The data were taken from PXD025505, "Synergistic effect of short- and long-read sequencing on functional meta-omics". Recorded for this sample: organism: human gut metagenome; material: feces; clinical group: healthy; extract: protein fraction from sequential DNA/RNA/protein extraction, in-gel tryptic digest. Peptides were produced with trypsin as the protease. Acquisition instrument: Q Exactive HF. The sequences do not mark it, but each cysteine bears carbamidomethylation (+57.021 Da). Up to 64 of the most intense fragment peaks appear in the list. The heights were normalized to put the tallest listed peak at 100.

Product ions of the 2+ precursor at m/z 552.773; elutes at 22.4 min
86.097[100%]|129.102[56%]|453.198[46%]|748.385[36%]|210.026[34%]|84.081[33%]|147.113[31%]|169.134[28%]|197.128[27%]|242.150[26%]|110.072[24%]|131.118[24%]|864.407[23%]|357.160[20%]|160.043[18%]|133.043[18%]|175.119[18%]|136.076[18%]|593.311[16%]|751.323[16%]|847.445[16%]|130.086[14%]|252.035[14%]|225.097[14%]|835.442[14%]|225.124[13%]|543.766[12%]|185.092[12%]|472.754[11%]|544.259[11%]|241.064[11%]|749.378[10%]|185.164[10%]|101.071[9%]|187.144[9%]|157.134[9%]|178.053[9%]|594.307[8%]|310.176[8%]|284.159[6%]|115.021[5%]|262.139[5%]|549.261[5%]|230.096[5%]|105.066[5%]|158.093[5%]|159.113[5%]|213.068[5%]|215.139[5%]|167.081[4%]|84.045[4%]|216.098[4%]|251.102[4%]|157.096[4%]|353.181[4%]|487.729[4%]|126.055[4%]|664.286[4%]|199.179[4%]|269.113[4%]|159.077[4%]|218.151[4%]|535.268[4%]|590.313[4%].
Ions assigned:
147.113	y1
262.139	y2
590.313	y5
748.385	y7
847.445	y8
472.754	y9++
357.160	b3
129.102	y1-H2O
130.086	y1-NH3
133.043	a1
230.096	a2
543.766	precursor-H2O++
544.259	precursor-NH3++
84.045	immonium Q-NH3
84.081	immonium K-NH3
86.097	immonium L/I
101.071	immonium Q
Potential peptides: {"CPVGTSQLDK": 0.50, "CPVGTSQIDK": 0.50}
I/L variants: identical fragment masses.
Observed mass: 1103.531 Da